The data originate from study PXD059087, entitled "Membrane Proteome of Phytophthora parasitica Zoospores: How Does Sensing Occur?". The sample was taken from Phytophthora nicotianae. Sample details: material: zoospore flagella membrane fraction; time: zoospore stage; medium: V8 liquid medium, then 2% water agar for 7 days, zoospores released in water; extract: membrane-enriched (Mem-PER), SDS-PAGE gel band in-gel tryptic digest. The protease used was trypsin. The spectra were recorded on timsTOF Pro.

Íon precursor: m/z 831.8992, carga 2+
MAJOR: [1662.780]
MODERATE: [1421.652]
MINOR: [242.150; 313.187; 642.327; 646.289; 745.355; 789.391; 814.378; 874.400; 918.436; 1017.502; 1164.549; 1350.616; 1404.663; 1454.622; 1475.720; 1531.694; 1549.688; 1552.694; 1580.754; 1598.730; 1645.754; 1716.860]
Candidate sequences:
  IQAGEM(ox)VEFN(-nh3)NGNIK [25%]
  IQAGEM(ox)VEFNN(-nh3)GNIK [25%]
  IQAGEM(ox)VEFNNGN(-nh3)IK [25%]
  anything else [25%]
Same sequence; the site is what is uncertain.
Measured neutral mass: 1661.784 Da
Annotated peaks (best match):
242.150	b2+
313.187	b3+
642.327	y6+
646.289	b6+
745.355	b7+
789.391	y7+
874.400	b8+
918.436	y8+
1017.502	y9+
1164.549	y10+
1350.616	y12+
1421.652	y13+
1531.694	y14-H2O+
1549.688	y14+
1662.780	precursor+